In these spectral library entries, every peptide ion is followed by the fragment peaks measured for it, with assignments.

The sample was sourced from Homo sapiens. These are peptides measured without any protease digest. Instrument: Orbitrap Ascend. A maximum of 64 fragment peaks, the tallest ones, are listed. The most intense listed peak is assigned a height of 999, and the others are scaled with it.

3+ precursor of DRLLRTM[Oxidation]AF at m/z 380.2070
  [945.53,999]
  [120.08,680] <F immonium>
  [881.53,517]
  [902.49,461] <b7>
  [336.16,458]
  [221.13,412]
  [755.45,309] <b6>
  [180.14,300]
  [810.50,285]
  [187.14,238]
  [136.08,225]
  [129.10,215]
  [278.12,214]
  [166.09,179] <y1>
  [503.30,151]
  [838.49,137] <b7-CH4SO>
  [483.30,128]
  [327.71,113] <b5^2+>
  [215.14,107]
  [238.18,101]
  [497.82,90]
  [294.52,85]
  [419.28,82]
  [419.75,81]
  [427.79,77]
  [405.28,72]
  [415.76,72]
  [165.06,70]
  [487.27,70] <b8^2+>
  [334.14,70]
  [327.13,69]
  [255.11,66] <b2-NH3>
  [110.07,64]
  [511.81,64]
  [364.23,63]
  [487.78,63]
  [198.15,60]
  [464.27,57]
  [282.17,57]
  [267.13,56]
  [132.10,55]
  [249.12,54]
  [119.05,53]
  [256.16,53]
  [182.08,52]
  [325.69,52]
  [345.14,50]
  [787.15,49]
  [455.26,49]
  [523.31,47]
  [489.31,47]
  [754.44,46]
  [356.22,43]
  [362.17,42]
  [362.13,41]
  [243.16,41]
  [183.11,41]
  [464.76,41]
  [757.93,41]
  [767.18,41]
  [348.74,40]
  [279.17,40]
  [270.84,39]
  [503.26,38]
Estimated confidence: high, 90%

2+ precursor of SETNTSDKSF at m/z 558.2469
  [899.41,999] <y8>
  [517.75,808]
  [189.09,764] <a2>
  [217.08,591] <b2>
  [1097.48,495]
  [684.32,429] <y6>
  [798.36,426] <y7>
  [441.20,397] <y8-H2O^2+>
  [583.27,325] <y5>
  [129.10,322]
  [1096.62,309]
  [950.41,281] <b9>
  [171.08,246]
  [166.09,238] <y1>
  [120.08,236] <F immonium>
  [1079.47,231]
  [253.12,218] <y2>
  [517.25,188]
  [1001.54,180]
  [216.10,165] <int. TN>
  [381.21,147] <y3>
  [882.39,136] <y8-NH3>
  [154.05,129]
  [526.29,127]
  [508.78,124]
  [110.07,115]
  [881.40,109] <y8-H2O>
  [126.06,108]
  [780.35,106] <y7-H2O>
  [496.24,104] <y4>
  [318.13,103] <b3>
  [1075.20,103]
  [244.13,103] <int. DK>
  [549.82,102]
  [226.12,99]
  [461.11,99]
  [136.08,96]
  [300.12,94] <b3-H2O>
  [845.36,87] <b8-H2O>
  [272.13,86]
  [432.20,85]
  [331.16,82] <int. SDK>
  [199.07,82] <b2-H2O>
  [417.79,80]
  [486.27,79]
  [313.15,76] <int. SDK-H2O>
  [440.24,74]
  [414.16,70] <b4-H2O>
  [499.78,70]
  [418.16,67] <int. NTSD>
  [268.41,67]
  [166.05,67]
  [227.69,66]
  [129.07,64]
  [318.55,63]
  [236.08,59]
  [157.63,55]
  [223.81,54]
  [185.09,54]
  [214.55,53]
  [272.01,53]
  [225.07,53]
  [501.78,53]
  [214.95,50]
Estimated confidence: very high, 99%